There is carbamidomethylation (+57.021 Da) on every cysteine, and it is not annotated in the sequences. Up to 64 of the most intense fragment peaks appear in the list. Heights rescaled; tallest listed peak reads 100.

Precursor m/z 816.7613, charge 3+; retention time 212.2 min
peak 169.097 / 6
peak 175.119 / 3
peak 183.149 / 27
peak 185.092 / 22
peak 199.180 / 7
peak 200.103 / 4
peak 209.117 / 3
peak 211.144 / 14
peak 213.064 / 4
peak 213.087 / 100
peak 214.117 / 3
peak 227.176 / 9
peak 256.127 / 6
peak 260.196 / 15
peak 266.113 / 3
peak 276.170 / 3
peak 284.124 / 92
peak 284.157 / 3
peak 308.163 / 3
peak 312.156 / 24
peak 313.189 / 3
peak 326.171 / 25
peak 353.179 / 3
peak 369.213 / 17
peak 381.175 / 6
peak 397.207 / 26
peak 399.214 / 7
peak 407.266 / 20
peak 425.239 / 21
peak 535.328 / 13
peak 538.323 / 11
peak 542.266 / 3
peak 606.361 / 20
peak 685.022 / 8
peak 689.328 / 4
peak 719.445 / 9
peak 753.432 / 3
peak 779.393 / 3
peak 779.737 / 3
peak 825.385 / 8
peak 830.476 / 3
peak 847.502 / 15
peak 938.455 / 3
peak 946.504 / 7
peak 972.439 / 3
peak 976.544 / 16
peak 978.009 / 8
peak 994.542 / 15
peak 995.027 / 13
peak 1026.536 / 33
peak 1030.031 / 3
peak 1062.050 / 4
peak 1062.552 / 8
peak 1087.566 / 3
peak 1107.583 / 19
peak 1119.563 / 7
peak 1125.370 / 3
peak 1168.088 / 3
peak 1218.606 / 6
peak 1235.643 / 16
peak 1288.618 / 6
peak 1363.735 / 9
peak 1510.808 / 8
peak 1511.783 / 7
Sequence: IPDAPPTM[Oxidation]VFKQMEQIAQFLK (confidence 99%)
Calculated monoisotopic mass: 2447.2593 Da
Precursor error: +1.1 ppm
Explained intensity: 78%
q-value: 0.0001
Protein: Transgelin (TAGLN, B5FXC3)
Location: 79-99
Protein's organism: Taeniopygia guttata
Stretches of unproven order: P6-V9, L20-K21
Explained peaks:
peak 169.097 / 6 = int. AP
peak 175.119 / 3 = none
peak 183.149 / 27 = a2+
peak 185.092 / 22 = int. PD-CO
peak 199.180 / 7 = none
peak 200.103 / 4 = int. AQ
peak 209.117 / 3 = none
peak 211.144 / 14 = b2+
peak 213.064 / 4 = none
peak 213.087 / 100 = int. PD
peak 214.117 / 3 = none
peak 227.176 / 9 = none
peak 256.127 / 6 = none
peak 260.196 / 15 = y2+
peak 266.113 / 3 = none
peak 276.170 / 3 = int. FK
peak 284.124 / 92 = int. PDA
peak 284.157 / 3 = none
peak 308.163 / 3 = b3-H2O+
peak 312.156 / 24 = none
peak 313.189 / 3 = int. QIA
peak 326.171 / 25 = b3+
peak 353.179 / 3 = none
peak 369.213 / 17 = a4+
peak 381.175 / 6 = int. PDAP
peak 397.207 / 26 = b4+
peak 399.214 / 7 = none
peak 407.266 / 20 = y3+
peak 425.239 / 21 = none
peak 535.328 / 13 = y4+
peak 538.323 / 11 = none
peak 542.266 / 3 = int. PPTM[Oxidation]V
peak 606.361 / 20 = y5+
peak 685.022 / 8 = none
peak 689.328 / 4 = int. PPTM[Oxidation]VF
peak 719.445 / 9 = y6+
peak 753.432 / 3 = none
peak 779.393 / 3 = none
peak 779.737 / 3 = none
peak 825.385 / 8 = none
peak 830.476 / 3 = y7-NH3+
peak 847.502 / 15 = y7+
peak 938.455 / 3 = b9+
peak 946.504 / 7 = none
peak 972.439 / 3 = none
peak 976.544 / 16 = y8+
peak 978.009 / 8 = y16++
peak 994.542 / 15 = y17-CH4SO++
peak 995.027 / 13 = none
peak 1026.536 / 33 = y17++
peak 1030.031 / 3 = none
peak 1062.050 / 4 = y18++
peak 1062.552 / 8 = y18++ 13C
peak 1087.566 / 3 = y19-CH4SO++
peak 1107.583 / 19 = y9+
peak 1119.563 / 7 = y19++
peak 1125.370 / 3 = none
peak 1168.088 / 3 = y20++
peak 1218.606 / 6 = y10-NH3+
peak 1235.643 / 16 = y10+
peak 1288.618 / 6 = none
peak 1363.735 / 9 = y11+
peak 1510.808 / 8 = y12+
peak 1511.783 / 7 = none

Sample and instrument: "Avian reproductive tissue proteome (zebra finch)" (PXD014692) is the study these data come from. Organism: Taeniopygia guttata. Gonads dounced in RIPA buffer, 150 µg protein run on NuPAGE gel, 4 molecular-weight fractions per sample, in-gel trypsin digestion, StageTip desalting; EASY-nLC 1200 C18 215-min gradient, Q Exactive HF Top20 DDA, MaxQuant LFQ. Experimental condition: run type: fraction series; extract: RIPA buffer protein extract, SDS-PAGE in-gel tryptic digest. The enzyme used for digestion was trypsin. Frag. method: HCD.